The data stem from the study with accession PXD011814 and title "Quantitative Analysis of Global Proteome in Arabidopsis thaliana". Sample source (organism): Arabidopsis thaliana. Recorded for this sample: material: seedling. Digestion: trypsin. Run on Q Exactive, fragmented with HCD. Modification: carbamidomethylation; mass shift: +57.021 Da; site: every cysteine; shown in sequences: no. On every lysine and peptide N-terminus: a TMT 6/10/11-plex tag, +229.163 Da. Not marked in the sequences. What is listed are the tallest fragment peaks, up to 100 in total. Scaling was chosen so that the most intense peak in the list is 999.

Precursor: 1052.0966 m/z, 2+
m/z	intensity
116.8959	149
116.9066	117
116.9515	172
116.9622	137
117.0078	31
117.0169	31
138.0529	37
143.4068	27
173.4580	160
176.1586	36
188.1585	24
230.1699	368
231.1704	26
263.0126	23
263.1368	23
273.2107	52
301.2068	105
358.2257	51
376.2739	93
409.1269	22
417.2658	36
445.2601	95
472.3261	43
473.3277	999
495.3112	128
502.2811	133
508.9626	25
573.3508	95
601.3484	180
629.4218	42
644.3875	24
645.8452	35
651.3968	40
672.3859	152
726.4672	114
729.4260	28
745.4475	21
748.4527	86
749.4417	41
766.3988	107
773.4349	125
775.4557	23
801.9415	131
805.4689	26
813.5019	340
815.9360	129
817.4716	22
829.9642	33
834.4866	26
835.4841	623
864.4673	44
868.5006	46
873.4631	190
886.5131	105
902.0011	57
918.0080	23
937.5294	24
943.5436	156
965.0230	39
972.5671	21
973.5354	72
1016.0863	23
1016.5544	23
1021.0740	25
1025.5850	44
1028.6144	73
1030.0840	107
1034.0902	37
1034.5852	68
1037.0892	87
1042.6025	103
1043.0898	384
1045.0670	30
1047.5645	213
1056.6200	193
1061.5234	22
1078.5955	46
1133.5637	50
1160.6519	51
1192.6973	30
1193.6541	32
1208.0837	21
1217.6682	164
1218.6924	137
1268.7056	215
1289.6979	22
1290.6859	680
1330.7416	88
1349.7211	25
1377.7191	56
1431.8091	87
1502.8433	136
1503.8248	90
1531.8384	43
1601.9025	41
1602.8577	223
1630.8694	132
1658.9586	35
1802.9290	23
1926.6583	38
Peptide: AGSGVATLGLPDSPGVPK, carrying a sodium ion in place of a proton (+21.982 Da) at an undetermined site 90%
Explained peaks: [(376.2739, "y1"), (473.3277, "y2"), (629.4218, "y4"), (726.4672, "y5"), (813.5019, "y6"), (1047.5645, "y8"), (1160.6519, "y9"), (1217.6682, "y10"), (1330.7416, "y11"), (1431.8091, "y12"), (1502.8433, "y13"), (1601.9025, "y14"), (1658.9586, "y15"), (829.9642, "y15(2+)"), (902.0011, "y17(2+)"), (301.2068, "b1"), (358.2257, "b2"), (445.2601, "b3"), (502.2811, "b4"), (601.3484, "b5"), (672.3859, "b6"), (773.4349, "b7"), (886.5131, "b8"), (943.5436, "b9"), (1056.6200, "b10"), (1290.6859, "b12"), (1377.7191, "b13"), (1630.8694, "b16"), (864.4673, "y16-H2O(2+)"), (868.5006, "b8-H2O"), (273.2107, "a1"), (417.2658, "a3"), (573.3508, "a5"), (644.3875, "a6"), (1349.7211, "a13"), (1602.8577, "a16"), (1043.0898, "p-H2O(2+)"), (230.1699, "tag ion"), (231.1704, "tag ion M+1")]